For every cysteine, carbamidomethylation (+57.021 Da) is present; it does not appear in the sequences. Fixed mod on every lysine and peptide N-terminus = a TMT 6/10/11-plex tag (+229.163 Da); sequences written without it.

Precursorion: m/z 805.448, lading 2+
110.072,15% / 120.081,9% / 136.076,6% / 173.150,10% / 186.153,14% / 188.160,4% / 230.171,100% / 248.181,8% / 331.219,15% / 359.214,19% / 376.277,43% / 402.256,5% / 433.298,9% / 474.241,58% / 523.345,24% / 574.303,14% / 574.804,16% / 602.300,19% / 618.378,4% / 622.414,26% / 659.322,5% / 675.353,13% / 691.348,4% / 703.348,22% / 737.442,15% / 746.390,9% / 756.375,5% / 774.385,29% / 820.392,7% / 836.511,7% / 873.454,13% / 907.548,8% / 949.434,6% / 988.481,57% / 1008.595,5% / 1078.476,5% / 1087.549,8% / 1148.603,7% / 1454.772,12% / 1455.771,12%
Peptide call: EN[Deamidated]QTAVDVFK
Assignment confidence: very high, 98%
Mods: deamidation on N2 | Explained intensity: 78% | Bonds covered: 9 of 9 | From protein: GTP-binding protein Rheb (Rheb, Q921J2) | Species: Mus musculus | Precursor neutral mass: 1608.881 Da | Order not shown by the fragments: none
What each peak is: 230.171 -> tag ion; 474.241 -> b2; 988.481 -> b7; 376.277 -> y1; 774.385 -> b5; 622.414 -> y3; 523.345 -> y2; 703.348 -> b4; 359.214 -> b1; 602.300 -> b3; 331.219 -> a1; 737.442 -> y4; 574.303 -> a3; 873.454 -> b6; 675.353 -> a4; 746.390 -> a5; 120.081 -> F immonium; 1087.549 -> b8; 907.548 -> y6; 836.511 -> y5; 1008.595 -> y7; 756.375 -> b5-18

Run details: The sample was taken from Mus musculus. Recorded for this sample: strain: C57BL/6J; material: pancreatic islets.